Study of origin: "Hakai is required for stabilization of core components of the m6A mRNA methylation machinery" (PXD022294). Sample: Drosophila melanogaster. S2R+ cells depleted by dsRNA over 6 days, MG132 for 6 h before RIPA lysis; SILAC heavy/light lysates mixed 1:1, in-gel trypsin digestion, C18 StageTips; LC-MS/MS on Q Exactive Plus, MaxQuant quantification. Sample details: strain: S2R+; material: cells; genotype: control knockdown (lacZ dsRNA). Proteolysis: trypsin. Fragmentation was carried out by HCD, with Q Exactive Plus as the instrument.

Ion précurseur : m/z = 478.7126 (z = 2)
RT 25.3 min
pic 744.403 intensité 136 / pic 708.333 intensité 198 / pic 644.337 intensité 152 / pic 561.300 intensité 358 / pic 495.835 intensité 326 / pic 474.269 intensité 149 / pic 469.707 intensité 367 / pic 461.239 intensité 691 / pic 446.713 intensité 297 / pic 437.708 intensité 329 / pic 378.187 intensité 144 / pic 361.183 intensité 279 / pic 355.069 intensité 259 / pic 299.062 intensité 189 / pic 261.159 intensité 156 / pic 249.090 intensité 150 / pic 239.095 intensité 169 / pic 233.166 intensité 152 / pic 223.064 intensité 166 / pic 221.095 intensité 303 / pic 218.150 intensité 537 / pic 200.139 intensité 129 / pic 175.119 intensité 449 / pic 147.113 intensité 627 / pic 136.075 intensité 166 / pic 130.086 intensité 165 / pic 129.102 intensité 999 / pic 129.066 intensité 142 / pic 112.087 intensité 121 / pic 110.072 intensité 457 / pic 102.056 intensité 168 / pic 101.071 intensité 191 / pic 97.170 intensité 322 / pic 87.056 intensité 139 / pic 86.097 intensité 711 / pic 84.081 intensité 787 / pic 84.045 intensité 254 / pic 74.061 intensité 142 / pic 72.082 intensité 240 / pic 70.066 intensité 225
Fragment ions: y1 = 175.119; y3 = 361.183; y4 = 474.269; y5 = 561.300; y6 = 708.333; b2 = 249.090; y6-CH4SO = 644.337; a2 = 221.095; p-CH4SO 2+ = 446.713; p-H2O 2+ = 469.707; T immonium = 74.061; L/I immonium = 86.097; R-NH3 immonium = 112.087
Likeliest peptide: M[Oxidation]TM[Oxidation]SLADR
ID confidence: 99%
Molecular formula: C36H65N11O15S2
Theoretical neutral mass: 955.4103 Da
Error: +0.4 ppm
Cleavages seen: 5 of 7
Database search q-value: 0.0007
Protein match: Another transcription unit protein (Atu, Q94546)
Protein positions: 526-533
Measured neutral mass: 955.411 Da
Residues whose order the peaks leave open: M1-T2, A6-D7